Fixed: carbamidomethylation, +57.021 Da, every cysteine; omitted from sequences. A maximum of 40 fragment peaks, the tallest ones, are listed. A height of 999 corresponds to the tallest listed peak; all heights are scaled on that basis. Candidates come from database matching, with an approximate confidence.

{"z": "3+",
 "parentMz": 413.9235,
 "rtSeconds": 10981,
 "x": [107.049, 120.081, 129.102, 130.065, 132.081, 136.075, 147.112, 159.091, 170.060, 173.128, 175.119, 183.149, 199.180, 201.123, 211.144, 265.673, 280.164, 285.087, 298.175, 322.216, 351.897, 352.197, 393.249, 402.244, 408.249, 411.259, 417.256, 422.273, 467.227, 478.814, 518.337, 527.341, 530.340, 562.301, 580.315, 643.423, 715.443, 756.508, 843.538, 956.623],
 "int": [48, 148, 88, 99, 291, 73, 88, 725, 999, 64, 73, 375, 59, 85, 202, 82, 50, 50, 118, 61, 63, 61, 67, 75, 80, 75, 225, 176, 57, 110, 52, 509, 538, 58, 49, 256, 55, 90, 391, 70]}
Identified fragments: y1 +K = 147.112, y3 +NR = 417.256, y4 +I = 530.340, y4++ = 265.673, y5 +I = 643.423, y5++ = 322.216, y6 +L = 756.508, y7 +S = 843.538, y7++ = 422.273, y8 +L = 956.623, y8++ = 478.814, y9++ +P = 527.341, y9+++ = 351.897, y1-H2O = 129.102, y9-H2O++ = 518.337, prec-NH3+++ = 408.249, int(LS-CO) = 173.128, int(PL-CO) = 183.149, int(LS) = 201.123, int(PL) = 211.144, int(PLS-H2O) = 280.164, int(PLS) = 298.175, int(PLSL) = 411.259, imm. W = 159.091
Plausible peptides:
1) WPLSLIINRK	99%
Mods: none
Calculated mass: 1238.7499 Da
Precursor error: -1.0 ppm
Organism: Homo sapiens
Observed mass: 1238.749 Da
Order not fixed by the main ion series: N8-R9

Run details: Sampled organism(s): Homo sapiens. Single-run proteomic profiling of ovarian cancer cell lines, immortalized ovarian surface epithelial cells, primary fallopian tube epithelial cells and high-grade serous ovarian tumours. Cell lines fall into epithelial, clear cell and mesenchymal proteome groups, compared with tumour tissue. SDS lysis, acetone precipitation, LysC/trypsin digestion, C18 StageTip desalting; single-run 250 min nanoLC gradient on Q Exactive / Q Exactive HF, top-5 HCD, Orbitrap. Cleavage enzyme: trypsin. Tandem mass spectra were obtained by HCD.